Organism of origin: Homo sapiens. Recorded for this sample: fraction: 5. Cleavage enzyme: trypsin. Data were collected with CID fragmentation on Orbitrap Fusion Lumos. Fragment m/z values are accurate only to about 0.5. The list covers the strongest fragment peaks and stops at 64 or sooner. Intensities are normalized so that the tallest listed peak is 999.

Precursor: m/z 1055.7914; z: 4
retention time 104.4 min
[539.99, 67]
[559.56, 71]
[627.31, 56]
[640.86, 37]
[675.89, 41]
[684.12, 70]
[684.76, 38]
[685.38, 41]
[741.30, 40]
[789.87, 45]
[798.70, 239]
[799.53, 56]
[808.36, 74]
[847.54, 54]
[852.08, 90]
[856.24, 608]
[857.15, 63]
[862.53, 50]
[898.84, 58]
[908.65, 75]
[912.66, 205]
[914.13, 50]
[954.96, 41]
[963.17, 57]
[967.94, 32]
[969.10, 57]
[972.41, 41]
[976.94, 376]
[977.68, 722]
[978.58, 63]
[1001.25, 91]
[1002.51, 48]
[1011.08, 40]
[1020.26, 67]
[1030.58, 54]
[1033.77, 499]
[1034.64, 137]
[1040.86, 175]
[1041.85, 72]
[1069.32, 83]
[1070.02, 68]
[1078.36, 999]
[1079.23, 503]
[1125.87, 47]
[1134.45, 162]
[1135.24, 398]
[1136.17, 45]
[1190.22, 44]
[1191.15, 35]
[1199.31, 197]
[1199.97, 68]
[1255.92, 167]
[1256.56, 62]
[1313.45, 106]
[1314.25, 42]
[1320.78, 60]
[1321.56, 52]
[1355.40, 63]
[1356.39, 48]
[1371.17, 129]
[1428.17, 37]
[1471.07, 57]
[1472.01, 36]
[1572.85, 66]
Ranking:
1) (tmt)-K(tmt)ISENSYSLDDLEIGPGQLSSSTFDSEK(tmt)NESR, 0.99
Modifications: a TMT 6/10/11-plex tag on the N-terminus, a TMT 6/10/11-plex tag on K1 and a TMT 6/10/11-plex tag on K28
Elemental formula: C172[13C]12H294N43[15N]3O66
Error: -0.3 ppm
Matched intensity: 50%
Bond coverage: 9 of 31
Taxon: Homo sapiens
Stretches of unproven order: K1-N5, S6-D10, G15-P16, G17-L19, S20-E27, K28-R32
Fragment assignments: 1078.36 y18^2+ or y7, 856.24 b11^2+, 1033.77 b14^2+, 976.94 b13^2+, 798.70 b10^2+, 912.66 b12^2+, 1199.31 y20^2+, 1040.86 y17-H2O^2+ or y17-NH3^2+, 1255.92 y21^2+, 1134.45 y19^2+, 1313.45 y22^2+, 1001.25 y16^2+, 852.08 y13^2+, 1069.32 y18-H2O^2+ or y18-NH3^2+, 1030.58 b5, 862.53 y5